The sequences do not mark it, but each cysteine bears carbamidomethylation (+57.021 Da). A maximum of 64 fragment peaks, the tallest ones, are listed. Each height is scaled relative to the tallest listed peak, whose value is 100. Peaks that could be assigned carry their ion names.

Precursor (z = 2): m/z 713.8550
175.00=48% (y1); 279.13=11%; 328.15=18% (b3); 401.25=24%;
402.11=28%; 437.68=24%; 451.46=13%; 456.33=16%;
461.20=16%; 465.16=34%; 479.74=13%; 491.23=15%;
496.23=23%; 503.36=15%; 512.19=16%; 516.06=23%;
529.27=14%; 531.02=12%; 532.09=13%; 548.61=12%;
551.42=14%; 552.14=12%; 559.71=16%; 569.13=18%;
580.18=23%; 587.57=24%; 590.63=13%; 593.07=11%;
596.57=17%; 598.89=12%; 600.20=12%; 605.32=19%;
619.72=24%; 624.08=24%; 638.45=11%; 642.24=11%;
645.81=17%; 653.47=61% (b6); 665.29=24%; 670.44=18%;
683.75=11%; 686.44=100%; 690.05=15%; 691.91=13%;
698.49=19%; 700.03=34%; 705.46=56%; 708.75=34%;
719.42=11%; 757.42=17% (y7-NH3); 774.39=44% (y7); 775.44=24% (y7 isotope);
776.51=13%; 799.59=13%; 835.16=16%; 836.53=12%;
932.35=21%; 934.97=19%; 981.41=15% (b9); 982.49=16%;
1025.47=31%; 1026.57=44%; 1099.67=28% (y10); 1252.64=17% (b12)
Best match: GNRPIDQAEAAER [0.90]
Modified residues: none
Formula: C57H95N21O22
Theoretical neutral mass: 1425.6961 Da
Mass error: -0.4 ppm
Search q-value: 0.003
Order not fixed by the main ion series: G1-R3, P4-D6, Q7-E9, A10-E12

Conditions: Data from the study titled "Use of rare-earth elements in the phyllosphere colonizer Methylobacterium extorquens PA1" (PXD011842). Biological source: Methylorubrum extorquens PA1. The sample: strain: PA1; material: bacterial cells. Digestion enzyme: trypsin. Tandem mass spectra were obtained on Orbitrap Fusion by means of HCD fragmentation. Expect fragment mass errors of up to 0.5 m/z.